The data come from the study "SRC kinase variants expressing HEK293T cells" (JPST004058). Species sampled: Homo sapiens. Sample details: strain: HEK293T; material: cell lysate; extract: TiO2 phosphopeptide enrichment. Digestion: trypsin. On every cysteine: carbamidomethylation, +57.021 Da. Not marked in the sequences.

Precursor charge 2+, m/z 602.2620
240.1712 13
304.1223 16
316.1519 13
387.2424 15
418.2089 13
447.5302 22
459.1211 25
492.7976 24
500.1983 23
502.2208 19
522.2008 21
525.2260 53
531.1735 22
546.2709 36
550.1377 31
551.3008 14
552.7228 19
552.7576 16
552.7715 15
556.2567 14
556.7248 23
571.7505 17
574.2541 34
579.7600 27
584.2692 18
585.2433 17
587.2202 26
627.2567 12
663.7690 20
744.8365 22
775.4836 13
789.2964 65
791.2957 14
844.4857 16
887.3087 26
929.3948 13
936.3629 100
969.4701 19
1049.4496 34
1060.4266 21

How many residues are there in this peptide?
A total of 11 residues.

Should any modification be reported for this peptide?
Yes - phosphorylation on Y5.

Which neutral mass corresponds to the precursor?
Multiplying (m/z − 1.00728) by 2 gives a neutral mass of 1202.509 Da.

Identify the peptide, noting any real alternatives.
GPLFY[+79.9663]GAGGER (confidence 99%)

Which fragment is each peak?
240.1712 a3, 418.2089 y4, 525.2260 y9^2, 546.2709 y6, 789.2964 y7, 936.3629 y8, 1049.4496 y9

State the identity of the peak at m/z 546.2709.
m/z 546.2709 is due to y6, that is, the last 6 residues (GAGGER), charge 1+.

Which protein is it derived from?
Serine/threonine-protein phosphatase 2A regulatory subunit B'' subunit beta (PPP2R3B, Q9Y5P8), residues 180 to 190.